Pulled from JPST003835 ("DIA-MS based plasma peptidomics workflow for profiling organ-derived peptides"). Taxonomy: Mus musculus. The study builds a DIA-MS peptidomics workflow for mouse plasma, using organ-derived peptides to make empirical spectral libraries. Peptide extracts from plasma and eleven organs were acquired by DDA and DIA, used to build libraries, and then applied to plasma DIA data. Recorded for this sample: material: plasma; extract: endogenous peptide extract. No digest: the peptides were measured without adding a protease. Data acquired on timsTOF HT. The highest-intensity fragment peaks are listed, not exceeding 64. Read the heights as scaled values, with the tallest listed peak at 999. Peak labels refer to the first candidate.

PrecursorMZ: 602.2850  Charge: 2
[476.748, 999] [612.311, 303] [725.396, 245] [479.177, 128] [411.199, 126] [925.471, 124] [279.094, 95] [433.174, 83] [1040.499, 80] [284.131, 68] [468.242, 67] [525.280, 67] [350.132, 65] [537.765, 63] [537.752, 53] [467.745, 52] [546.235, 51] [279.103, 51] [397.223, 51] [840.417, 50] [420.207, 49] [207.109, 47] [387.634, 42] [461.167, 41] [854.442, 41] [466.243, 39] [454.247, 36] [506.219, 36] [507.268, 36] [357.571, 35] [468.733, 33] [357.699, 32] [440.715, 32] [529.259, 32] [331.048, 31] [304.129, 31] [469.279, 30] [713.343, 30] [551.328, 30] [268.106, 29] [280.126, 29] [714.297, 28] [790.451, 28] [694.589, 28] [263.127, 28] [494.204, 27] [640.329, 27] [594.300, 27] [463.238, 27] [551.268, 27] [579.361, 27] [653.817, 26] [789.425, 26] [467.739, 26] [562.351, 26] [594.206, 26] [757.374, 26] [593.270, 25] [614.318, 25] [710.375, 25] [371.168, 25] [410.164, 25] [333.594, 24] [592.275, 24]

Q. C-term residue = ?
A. Q (glutamine).

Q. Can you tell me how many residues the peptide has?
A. 10 residues long.

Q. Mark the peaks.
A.
284.13 y2 +HQ
397.22 y3 +I
525.28 y4 +Q
612.31 y5 +S
725.40 y6 +I
854.44 y7 +E
925.47 y8 +A
463.24 y8++
1040.50 y9 +D
279.09 b2 +YD
350.13 b3 +A
479.18 b4 +E
529.26 b9++
507.27 y4-H2O
594.30 y5-H2O
461.17 b4-H2O
593.27 p-H2O++
466.24 int(SQIH)

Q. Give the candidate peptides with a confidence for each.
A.
1. YDAEISQIHQ | almost certain, 99%

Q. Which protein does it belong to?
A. Keratin, type II cytoskeletal 2 epidermal (KRT2, P35908, Homo sapiens), residues 317 to 326.

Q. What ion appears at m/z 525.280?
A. m/z 525.280 = y4; the last 4 residues (QIHQ), charge 1+.

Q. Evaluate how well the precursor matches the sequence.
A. That is an error of -1.1 ppm, since the calculated m/z is 602.2857.